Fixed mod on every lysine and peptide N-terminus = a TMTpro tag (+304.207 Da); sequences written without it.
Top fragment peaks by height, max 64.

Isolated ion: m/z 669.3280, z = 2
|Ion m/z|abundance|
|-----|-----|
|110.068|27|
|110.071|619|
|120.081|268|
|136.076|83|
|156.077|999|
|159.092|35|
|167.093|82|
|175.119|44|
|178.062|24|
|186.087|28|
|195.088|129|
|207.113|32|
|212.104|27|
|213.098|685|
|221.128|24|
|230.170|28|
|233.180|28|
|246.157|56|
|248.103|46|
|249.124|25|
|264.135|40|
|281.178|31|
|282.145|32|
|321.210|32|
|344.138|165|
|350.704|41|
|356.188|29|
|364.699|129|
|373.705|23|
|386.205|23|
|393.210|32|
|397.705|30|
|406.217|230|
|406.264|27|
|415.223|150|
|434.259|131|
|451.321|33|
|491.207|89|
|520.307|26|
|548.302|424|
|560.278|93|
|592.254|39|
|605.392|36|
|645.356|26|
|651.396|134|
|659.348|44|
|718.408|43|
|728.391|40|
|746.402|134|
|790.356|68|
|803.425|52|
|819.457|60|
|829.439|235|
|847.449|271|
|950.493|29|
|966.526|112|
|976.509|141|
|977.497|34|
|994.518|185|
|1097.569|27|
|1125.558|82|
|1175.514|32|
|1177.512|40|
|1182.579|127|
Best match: ENPTTFMGH
Estimated confidence: 99%
Mods: only the fixed ones
Mass error: +0.6 ppm
Explained intensity: 74%
Bond coverage: 8 of 8
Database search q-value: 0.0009
Organism: Mus musculus
Neutral mass: 1336.641 Da
Peptide ends: one end was not made by the enzyme
Order taken from the database: none
Annotation: 110.07 -> H immonium, 120.08 -> F immonium, 156.08 -> y1, 195.09 -> y2-H2O, 212.10 -> int NP, 213.10 -> y2, 221.13 -> int TF-CO, 249.12 -> int TF, 344.14 -> y3, 406.26 -> a1, 434.26 -> b1, 491.21 -> y4, 520.31 -> a2, 548.30 -> b2, 592.25 -> y5, 645.36 -> b3, 718.41 -> a4, 728.39 -> b4-H2O, 746.40 -> b4, 790.36 -> y7, 819.46 -> a5, 829.44 -> b5-H2O, 847.45 -> b5, 966.53 -> a6, 976.51 -> b6-H2O, 977.50 -> b6-NH3, 994.52 -> b6, 1097.57 -> a7, 1125.56 -> b7, 1182.58 -> b8

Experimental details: This sample is of Mus musculus origin. Sample conditions: extract: streptavidin-enriched biotinylated proteins; fraction: fraction 3. Digestion protease: trypsin. Spectra were acquired by HCD fragmentation.